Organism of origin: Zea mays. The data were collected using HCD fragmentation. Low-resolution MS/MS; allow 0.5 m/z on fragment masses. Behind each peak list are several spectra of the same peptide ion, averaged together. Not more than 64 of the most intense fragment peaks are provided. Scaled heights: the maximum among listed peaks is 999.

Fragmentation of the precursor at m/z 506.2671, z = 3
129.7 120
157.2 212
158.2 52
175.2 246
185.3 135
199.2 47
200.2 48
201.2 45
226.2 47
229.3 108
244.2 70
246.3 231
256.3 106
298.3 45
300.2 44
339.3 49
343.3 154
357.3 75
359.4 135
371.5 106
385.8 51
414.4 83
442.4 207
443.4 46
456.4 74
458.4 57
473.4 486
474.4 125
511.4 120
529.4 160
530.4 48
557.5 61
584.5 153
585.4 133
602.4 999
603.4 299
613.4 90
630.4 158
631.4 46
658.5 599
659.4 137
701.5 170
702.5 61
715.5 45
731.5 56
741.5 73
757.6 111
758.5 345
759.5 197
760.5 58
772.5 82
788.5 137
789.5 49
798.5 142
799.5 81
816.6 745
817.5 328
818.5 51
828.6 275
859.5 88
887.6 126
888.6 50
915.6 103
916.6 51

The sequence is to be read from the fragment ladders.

The uncharged mass of the precursor at m/z 506.2671 (3+) is 1515.779 Da.

y ladder, starting at 19.018 for water plus a proton, read from the C-terminus:
y1 175.2: +156.2 = R
y2 246.3: +71.1 = A
y3 359.4: +113.1 = L/I
y4 473.4: +114.0 = N
y5 602.4: +129.0 = E
y6 701.5: +99.1 = V
y7 758.5: +57.0 = G
y8 859.5: +101.0 = T
Difference between MH+ and the last y ion: 657.3 = a stretch of undetermined residues

Start at 1.007 (a proton) and follow the b series from the N-terminus:
b2 343.3: +342.3 = possibly R + W (order not shown)
b3 442.4: +99.1 = V
b4 529.4: +87.0 = S
b5 658.5: +129.1 = E
b7 816.6: +158.1 = possibly A + S, or G + T (order not shown)
b8 915.6: +99.0 = V

These singly charged ions give only part of the sequence: <gap 342.3>VSETGVENLAR. Each L may be isoleucine.

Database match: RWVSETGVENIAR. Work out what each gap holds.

The gap of 342.3 is RW, calculated 342.180.
The peptide's calculated mass is 1515.779 Da.

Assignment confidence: confident
Annotation: 602.4 = y5, 816.6 = b7, 658.5 = b5, 473.4 = y4, 758.5 = y7, 817.5 = b7 isotope, 603.4 = y5 isotope, 175.2 = y1, 246.3 = y2, 157.2 = y1-H2O, 442.4 = b3, 701.5 = y6, 529.4 = b4, 630.4 = a5, 343.3 = b2, 584.5 = y5-H2O, 798.5 = b7-H2O, 659.4 = b5 isotope, 359.4 = y3, 474.4 = y4 isotope, 511.4 = b4-H2O, 229.3 = y2-NH3, 915.6 = b8, 859.5 = y8, 414.4 = a3, 799.5 = b7-H2O isotope, 456.4 = y4-NH3, 702.5 = y6 isotope, 458.4 = b8++, 916.6 = b8 isotope, 530.4 = b4 isotope, 443.4 = b3 isotope